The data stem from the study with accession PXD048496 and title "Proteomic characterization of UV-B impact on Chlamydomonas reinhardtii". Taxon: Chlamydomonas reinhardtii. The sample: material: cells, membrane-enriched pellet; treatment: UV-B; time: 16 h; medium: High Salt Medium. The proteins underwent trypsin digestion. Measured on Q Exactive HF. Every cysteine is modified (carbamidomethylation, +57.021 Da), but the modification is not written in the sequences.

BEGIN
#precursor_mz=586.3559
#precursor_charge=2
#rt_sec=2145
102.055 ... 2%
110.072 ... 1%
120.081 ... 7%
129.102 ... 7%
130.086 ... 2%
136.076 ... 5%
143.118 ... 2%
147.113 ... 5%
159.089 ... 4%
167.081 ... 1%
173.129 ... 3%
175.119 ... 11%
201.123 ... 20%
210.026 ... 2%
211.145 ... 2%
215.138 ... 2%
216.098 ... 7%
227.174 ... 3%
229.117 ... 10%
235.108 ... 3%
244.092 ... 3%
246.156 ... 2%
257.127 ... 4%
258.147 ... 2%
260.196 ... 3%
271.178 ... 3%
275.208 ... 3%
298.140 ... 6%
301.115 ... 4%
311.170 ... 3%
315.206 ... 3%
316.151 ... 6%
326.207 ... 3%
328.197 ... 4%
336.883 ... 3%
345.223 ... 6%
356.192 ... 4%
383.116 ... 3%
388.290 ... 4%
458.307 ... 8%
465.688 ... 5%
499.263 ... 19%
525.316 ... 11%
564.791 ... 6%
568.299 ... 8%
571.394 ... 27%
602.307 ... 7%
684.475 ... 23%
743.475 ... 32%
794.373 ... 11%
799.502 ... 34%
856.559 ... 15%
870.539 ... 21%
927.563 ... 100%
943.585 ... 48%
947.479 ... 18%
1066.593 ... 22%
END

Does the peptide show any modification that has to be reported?
None.

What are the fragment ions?
  147.113 y1 +K
  275.208 y2 +K
  388.290 y3 +L
  743.475 y7
  856.559 y8 +I
  943.585 y9 +S
  229.117 b2 +DL
  316.151 b3 +S
  129.102 y1-H2O
  130.086 y1-NH3
  298.140 b3-H2O
  201.123 a2
  356.192 internal-ANAV

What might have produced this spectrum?
DLSIANAVLKK (confidence 99%)

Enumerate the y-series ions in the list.
y1, y2, y3, y7, y8 and y9.